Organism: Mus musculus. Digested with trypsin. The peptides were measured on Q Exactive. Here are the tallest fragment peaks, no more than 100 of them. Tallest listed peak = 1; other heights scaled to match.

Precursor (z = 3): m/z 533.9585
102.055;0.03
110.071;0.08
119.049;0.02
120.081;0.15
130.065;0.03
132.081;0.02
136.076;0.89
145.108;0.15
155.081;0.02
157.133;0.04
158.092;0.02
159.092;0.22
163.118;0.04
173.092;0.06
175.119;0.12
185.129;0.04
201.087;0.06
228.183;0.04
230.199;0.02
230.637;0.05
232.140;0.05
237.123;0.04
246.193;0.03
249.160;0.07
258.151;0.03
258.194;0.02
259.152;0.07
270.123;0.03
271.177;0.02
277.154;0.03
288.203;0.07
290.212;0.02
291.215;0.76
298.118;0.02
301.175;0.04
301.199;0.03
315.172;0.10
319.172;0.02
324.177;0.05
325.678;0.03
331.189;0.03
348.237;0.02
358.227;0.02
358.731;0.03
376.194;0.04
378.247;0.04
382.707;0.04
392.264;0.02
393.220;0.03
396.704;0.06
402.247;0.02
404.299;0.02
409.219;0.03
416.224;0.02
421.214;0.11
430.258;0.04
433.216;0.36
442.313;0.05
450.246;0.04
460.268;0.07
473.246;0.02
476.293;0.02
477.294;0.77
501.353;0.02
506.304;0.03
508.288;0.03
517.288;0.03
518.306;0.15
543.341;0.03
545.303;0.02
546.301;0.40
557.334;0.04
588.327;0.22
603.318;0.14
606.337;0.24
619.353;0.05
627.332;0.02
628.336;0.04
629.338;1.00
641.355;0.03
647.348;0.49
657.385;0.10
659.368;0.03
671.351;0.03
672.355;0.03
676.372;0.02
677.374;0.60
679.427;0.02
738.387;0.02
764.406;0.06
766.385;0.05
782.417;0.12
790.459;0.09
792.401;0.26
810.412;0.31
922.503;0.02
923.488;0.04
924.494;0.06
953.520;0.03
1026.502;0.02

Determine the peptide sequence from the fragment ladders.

The precursor appears at m/z 533.9585 with charge 3+; its neutral mass is 1598.854 Da.

y series from the C-terminal end, starting value H2O + H+ (19.018):
y1 291.215: +272.197 = K(+144.10)
y2 477.294: +186.079 = W
y3 606.337: +129.043 = E
y4 677.374: +71.037 = A
y5 790.459: +113.085 = L/I
y6 953.520: +163.061 = Y
Remainder from the last y ion to MH+: 646.34 = unidentified residues

b ladder, read from the N-terminal end, beginning with a proton (1.007):
b1 232.140: +231.133 = S with the terminal +144.10
b2 319.172: +87.032 = S
b3 376.194: +57.022 = G
b4 433.216: +57.022 = G
b5 546.301: +113.085 = L/I
b6 647.348: +101.047 = T
b7 810.412: +163.064 = Y
b8 923.488: +113.076 = L/I

This spectrum was matched to (+144.10)-SSGGLTYIAEWK(+144.10), which has a computed mass of 1598.855 Da. Caveat: nothing in these steps tells L from I.

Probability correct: 0.99
Peak identities:
ion	m/z
y1	291.215
y2	477.294
y3	606.337
y4	677.374
y5	790.459
y6	953.520
y10^2	641.355
b1	232.140
b2	319.172
b3	376.194
b4	433.216
b5	546.301
b6	647.348
b7	810.412
b8	923.488
y2-17	460.268
y2-17^2	230.637
y3-18	588.327
y4-18	659.368
b6-18	629.338
b7-18	792.401
a5	518.306
a6	619.353
a7	782.417
int IA-28	157.133
int AE-28	173.092
int IA	185.129
int AE	201.087
int YI-28	249.160
int YI	277.154
Imm-E	102.055
Imm-Y	136.076
Imm-W	159.092
tag ion	145.108